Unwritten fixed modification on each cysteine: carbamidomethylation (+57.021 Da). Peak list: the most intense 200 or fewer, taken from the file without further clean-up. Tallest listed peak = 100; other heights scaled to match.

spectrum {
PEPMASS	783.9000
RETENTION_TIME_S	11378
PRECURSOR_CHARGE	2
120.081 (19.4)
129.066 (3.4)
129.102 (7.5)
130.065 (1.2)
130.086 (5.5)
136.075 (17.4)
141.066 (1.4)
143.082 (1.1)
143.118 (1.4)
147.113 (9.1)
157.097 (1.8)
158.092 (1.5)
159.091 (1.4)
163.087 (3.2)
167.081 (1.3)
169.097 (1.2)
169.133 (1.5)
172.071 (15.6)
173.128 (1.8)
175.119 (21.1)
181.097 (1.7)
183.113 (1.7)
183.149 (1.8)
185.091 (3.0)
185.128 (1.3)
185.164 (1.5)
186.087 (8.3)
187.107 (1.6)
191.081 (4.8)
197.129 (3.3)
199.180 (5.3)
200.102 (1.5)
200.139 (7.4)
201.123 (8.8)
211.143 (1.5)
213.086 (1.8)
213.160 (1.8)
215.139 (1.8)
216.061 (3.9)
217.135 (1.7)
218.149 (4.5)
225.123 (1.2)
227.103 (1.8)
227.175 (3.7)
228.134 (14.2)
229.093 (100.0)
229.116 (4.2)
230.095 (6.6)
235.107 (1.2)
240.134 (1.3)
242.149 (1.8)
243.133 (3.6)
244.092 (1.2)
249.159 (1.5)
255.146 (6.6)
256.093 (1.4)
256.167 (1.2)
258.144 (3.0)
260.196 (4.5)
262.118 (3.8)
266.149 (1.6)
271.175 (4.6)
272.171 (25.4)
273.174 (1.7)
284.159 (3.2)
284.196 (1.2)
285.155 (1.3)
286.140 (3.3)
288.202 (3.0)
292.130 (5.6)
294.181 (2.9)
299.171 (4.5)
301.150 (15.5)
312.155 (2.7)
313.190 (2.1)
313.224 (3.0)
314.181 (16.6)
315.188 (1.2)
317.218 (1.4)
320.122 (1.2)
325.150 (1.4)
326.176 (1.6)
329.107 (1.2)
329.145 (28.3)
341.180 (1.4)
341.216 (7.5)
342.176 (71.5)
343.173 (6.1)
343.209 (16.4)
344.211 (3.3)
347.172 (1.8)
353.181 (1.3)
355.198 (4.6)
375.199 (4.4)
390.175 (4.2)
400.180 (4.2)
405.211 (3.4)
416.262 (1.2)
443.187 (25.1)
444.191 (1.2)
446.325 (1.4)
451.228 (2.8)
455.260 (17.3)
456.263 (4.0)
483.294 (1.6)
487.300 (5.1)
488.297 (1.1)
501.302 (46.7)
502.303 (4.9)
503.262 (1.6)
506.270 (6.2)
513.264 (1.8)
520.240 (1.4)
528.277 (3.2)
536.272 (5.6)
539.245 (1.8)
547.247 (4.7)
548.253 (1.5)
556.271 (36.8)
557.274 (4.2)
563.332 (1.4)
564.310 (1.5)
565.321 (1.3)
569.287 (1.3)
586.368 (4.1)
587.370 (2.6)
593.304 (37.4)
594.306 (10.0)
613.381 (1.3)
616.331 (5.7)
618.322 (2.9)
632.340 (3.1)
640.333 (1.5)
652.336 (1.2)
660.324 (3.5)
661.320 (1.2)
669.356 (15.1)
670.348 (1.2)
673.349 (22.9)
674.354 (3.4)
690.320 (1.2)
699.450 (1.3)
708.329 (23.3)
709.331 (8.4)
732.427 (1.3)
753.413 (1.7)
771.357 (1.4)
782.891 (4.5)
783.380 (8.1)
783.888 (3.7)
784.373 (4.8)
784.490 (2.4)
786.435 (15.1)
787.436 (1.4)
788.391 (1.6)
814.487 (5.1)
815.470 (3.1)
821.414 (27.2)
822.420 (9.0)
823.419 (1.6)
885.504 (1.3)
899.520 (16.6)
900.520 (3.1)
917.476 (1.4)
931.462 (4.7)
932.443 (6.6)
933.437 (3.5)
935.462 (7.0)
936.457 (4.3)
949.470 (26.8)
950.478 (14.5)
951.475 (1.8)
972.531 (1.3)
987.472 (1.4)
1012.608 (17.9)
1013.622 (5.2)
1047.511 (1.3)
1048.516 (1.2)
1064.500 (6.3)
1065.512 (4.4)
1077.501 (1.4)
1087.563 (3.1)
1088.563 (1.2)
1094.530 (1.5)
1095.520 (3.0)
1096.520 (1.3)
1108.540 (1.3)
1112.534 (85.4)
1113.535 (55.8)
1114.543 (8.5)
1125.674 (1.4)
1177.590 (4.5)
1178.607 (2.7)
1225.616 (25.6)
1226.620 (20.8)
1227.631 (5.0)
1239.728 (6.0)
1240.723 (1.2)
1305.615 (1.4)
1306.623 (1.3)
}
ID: (+43.01)-AGGLIYQLDSYAPR
ID confidence: fairly confident
Calculated monoisotopic mass: 1565.7838 Da; Bonds covered: 12 of 13; From protein: Trafficking protein particle complex subunit 4 (TRAPPC4, Q9Y296); Residues: 12-25; Species: Homo sapiens; Measured neutral mass: 1565.785 Da; Residues the ladder does not order: A1-G2
Marked peaks: 229.093 b3; 1112.534 y9; 342.176 b4; 1113.535 y9 iso1; 593.304 y5; 821.414 y7; 949.470 y8; 1225.616 y10; 272.171 y2; 708.329 y6; 175.119 y1; 1226.620 y10 iso1; 136.075 Imm-Y; 455.260 b5; 314.181 a4; 343.209 y3; 172.071 b2; 950.478 y8 iso1; 228.134 internal GGL; 594.306 y5 iso1; 822.420 y7 iso1; 201.123 internal LD-CO; 1114.543 y9 iso2; 709.331 y6 iso1; 341.216 internal GGLI; 255.146 y2-NH3; 230.095 b3 iso1; 932.443 y8-NH3; 506.270 y4; 292.130 internal YQ; 199.180 internal LI-CO; 1227.631 y10 iso2; 931.462 y8-H2O; 229.116 internal LD; 456.263 b5 iso1; 227.175 internal LI; 405.211 internal IYQ; 344.211 y3 iso1; 618.322 b6; 951.475 y8 iso2; 242.149 internal QL; 273.174 y2 iso1; 823.419 y7 iso2; 1094.530 y9-H2O; 158.092 y1-NH3; 520.240 internal YQLD; 690.320 y6-H2O; 315.188 a4 iso1; 284.196 internal GLI; 235.107 internal YA; 169.097 internal AP

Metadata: Species of origin: Homo sapiens. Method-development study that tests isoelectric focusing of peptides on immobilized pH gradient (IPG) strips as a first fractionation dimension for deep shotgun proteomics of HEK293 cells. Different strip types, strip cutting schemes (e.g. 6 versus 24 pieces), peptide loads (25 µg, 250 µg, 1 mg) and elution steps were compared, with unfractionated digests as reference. Sample conditions: run type: fraction series; strain: HEK293; material: cells; dose: 250 µg peptide; fraction: 01. Cleavage enzyme: trypsin. For these spectra the fragmentation method was HCD.